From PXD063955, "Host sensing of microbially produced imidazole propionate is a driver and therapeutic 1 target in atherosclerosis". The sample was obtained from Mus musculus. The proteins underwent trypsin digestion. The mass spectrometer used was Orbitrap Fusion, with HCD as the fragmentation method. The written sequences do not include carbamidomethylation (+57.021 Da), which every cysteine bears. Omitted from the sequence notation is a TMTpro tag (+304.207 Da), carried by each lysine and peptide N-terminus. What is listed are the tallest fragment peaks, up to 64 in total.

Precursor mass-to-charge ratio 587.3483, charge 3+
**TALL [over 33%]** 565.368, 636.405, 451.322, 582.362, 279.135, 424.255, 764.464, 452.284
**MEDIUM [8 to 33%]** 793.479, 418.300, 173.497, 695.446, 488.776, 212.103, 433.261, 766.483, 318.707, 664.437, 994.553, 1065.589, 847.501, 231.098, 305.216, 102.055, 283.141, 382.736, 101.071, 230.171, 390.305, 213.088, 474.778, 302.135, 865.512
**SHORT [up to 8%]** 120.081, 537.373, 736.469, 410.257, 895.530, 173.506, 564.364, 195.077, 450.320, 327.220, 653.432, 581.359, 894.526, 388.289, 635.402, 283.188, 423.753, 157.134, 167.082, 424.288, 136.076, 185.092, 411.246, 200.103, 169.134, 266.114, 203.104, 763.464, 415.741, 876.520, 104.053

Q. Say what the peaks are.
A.
mz,ion
451.322,y1 +K
582.362,y2 +M
695.446,y3 +L
766.483,y4 +A
895.530,y5 +E
452.284,b1 +F
565.368,b2 +L
636.405,b3 +A
764.464,b4 +Q
865.512,b5 +T
994.553,b6 +E
1065.589,b7 +A
847.501,b5-H2O
424.288,a1
537.373,a2
736.469,a4
200.103,AQ internal
203.104,TE-CO internal
213.088,TE-H2O internal
231.098,TE internal
302.135,TEA internal
101.071,immonium Q
102.055,immonium E
104.053,immonium M
120.081,immonium F
305.216,whole tag

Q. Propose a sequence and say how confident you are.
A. FLAQTEALMK (secure)

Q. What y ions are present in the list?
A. y1, y2, y3, y4 and y5.